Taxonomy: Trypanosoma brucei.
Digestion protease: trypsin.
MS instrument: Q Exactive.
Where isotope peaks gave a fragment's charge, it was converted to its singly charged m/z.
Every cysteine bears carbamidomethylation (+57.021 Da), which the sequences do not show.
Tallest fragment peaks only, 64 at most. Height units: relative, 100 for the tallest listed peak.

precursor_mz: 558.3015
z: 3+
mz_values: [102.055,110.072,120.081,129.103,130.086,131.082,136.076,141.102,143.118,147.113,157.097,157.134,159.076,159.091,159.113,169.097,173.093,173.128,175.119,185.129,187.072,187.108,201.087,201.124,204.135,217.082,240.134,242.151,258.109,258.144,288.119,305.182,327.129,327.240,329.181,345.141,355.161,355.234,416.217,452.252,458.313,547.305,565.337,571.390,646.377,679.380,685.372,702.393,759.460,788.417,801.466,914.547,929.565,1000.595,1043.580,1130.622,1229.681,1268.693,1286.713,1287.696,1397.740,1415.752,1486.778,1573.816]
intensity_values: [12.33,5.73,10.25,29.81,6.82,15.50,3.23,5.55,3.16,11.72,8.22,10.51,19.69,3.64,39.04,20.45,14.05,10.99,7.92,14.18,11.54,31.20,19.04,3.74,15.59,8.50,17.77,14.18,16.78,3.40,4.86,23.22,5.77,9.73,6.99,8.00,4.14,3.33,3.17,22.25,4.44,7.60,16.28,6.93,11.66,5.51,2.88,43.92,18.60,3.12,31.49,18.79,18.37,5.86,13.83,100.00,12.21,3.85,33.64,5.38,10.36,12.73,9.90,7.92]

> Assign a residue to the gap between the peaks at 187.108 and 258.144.
The gap equals 71.036 and corresponds to alanine (A), which has a residue mass of 71.037.

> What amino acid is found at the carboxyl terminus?
Residue: lysine (K).

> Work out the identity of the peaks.
102.055: E immonium; 110.072: H immonium; 120.081: F immonium; 129.103: y1-H2O; 130.086: y1-NH3; 131.082: SA-CO internal; 147.113: y1; 157.097: GV internal; 159.076: SA internal; 159.113: a2; 169.097: b2-H2O; 173.093: AE-CO internal; 187.072: EG internal; 187.108: b2; 201.087: AE internal; 204.135: y2; 217.082: SE internal; 240.134: b3-H2O; 258.109: AEG internal; 258.144: b3; 288.119: SAE internal; 305.182: y3; 345.141: SAEG internal; 452.252: y4; 565.337: y5; 685.372: y6-NH3; 702.393: y6; 801.466: y7; 914.547: y8; 1043.580: y9; 1130.622: y10; 1229.681: y11; 1268.693: y12-H2O; 1286.713: y12; 1397.740: y13-H2O; 1415.752: y13; 1486.778: y14; 1573.816: y15

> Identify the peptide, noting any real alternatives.
* VSAEGVSELVHLFTGK: 99%

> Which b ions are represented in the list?
b2 and b3.

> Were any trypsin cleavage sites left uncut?
There are none.